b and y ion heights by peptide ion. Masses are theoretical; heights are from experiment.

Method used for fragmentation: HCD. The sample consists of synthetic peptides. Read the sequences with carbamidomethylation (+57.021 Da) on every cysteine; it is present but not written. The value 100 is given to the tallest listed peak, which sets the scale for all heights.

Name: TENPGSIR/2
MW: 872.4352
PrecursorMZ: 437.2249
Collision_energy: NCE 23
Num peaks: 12
175.12 2 y_1
231.10 77 b_2
265.16 12 y_5++
288.20 2 y_2
322.18 21 y_6++
345.14 19 b_3
375.24 1 y_3
386.70 1 y_7++
432.26 7 y_4
529.31 91 y_5
643.35 100 y_6
772.39 5 y_7

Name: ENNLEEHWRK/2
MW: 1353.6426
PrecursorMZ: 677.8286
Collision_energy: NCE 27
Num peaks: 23
147.11 11 y_1
244.09 66 b_2
303.21 29 y_2
358.14 49 b_3
378.20 2 y_5++
442.72 4 y_6++
471.22 17 b_4
489.29 53 y_3
499.26 15 y_7++
526.73 9 b_8++
556.29 53 y_8++
600.26 11 b_5
604.78 95 b_9++
613.31 64 y_9++
626.35 67 y_4
729.30 8 b_6
755.39 68 y_5
866.36 22 b_7
884.44 100 y_6
997.52 39 y_7
1052.44 30 b_8
1111.56 61 y_8
1208.54 9 b_9

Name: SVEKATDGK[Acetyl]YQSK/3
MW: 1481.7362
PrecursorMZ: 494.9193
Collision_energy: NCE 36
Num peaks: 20
147.11 22 y_1
187.11 37 b_2
234.14 79 y_2
258.14 19 b_5++
263.14 4 y_4++
316.15 6 b_3
348.19 6 y_5++
362.20 27 y_3
515.28 15 b_5
525.27 100 y_4
584.30 14 y_10++
616.33 7 b_6
648.83 5 y_11++
695.37 12 y_5
731.36 11 b_7
752.39 46 y_6
788.38 11 b_8
867.42 27 y_7
968.47 35 y_8
1039.51 46 y_9

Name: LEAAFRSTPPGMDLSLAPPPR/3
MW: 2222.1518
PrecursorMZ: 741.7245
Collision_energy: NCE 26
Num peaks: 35
175.12 4 y_1
233.64 11 y_4++
243.13 16 b_2
269.16 1 y_5++
314.17 4 b_3
369.22 6 y_3
385.21 1 b_4
466.28 100 y_4
532.28 1 b_5
535.79 1 b_10++
537.31 43 y_5
564.30 1 b_11++
629.82 8 b_12++
650.40 17 y_6
674.36 15 y_13++
687.33 12 b_13++
737.43 26 y_7
743.87 9 b_14++
775.41 2 b_7
787.39 10 b_15++
843.93 4 b_16++
846.45 1 y_16++
850.51 4 y_8
876.46 35 b_8
879.45 10 b_17++
955.50 3 y_18++
965.54 5 y_9
973.51 1 b_9
991.02 8 y_19++
1127.58 4 b_11
1250.66 2 y_12
1258.62 3 b_12
1373.65 6 b_13
1486.74 2 b_14
1573.77 2 b_15

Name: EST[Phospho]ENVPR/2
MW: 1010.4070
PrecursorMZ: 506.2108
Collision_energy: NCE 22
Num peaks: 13
175.12 4 y_1
217.08 5 b_2
272.17 100 y_2
371.24 18 y_3
398.10 1 b_3
441.69 2 y_7++
485.28 30 y_4
527.14 1 b_4
614.33 10 y_5
641.18 2 b_5
740.25 4 b_6
795.34 5 y_6
882.37 1 y_7

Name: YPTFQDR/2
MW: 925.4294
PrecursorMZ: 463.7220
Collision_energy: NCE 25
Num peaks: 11
175.12 4 y_1
261.12 11 b_2
283.14 1 y_4++
333.66 3 y_5++
362.17 2 b_3
382.19 100 y_6++
418.20 8 y_3
565.27 17 y_4
666.32 50 y_5
752.33 1 b_6
763.37 25 y_6